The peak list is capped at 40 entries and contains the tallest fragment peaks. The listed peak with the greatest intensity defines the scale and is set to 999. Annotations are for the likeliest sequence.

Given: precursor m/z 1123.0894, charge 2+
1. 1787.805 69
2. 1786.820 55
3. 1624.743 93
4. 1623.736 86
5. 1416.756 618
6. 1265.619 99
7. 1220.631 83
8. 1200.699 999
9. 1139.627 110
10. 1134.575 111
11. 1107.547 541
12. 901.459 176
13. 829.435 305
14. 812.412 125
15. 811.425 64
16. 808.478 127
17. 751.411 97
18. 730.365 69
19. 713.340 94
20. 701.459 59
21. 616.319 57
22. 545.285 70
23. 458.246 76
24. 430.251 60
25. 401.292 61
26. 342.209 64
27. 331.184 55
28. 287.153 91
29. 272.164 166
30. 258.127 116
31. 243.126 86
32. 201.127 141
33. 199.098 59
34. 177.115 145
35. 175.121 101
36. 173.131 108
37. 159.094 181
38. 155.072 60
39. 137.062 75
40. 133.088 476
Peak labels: 751.411 [y7], 1107.547 [y11], 1220.631 [y12 +I], 1416.756 [y14 +PV], 545.285 [b5], 616.319 [b6 +A], 730.365 [b7 +N], 829.435 [b8 +V], 201.127 [y2-NH3], 713.340 [b7-NH3], 811.425 [b8-H2O], 812.412 [b8-NH3]
Candidate peptides:
  TLMQAANVPVIPGSDGFITDAK (probable)
Theoretical neutral mass: 2244.1460 Da
Precursor mass error: +8.1 ppm
Intensity explained: 36%
Cleavages seen: 7 of 21
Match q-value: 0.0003
Protein: Biotin carboxylase (MX635_10615, A0AAW8RD63)
Species: Carnobacterium divergens
Measured neutral mass: 2244.164 Da
Residues whose order the peaks leave open: T1-A5, P9-V10, P12-D15, G16-K22

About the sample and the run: Recorded for this sample: material: bacterial cells; medium: meat simulation medium; time: exponential growth phase. For digestion, trypsin was used. The mass spectrometer used was Q Exactive HF-X, with HCD as the fragmentation method.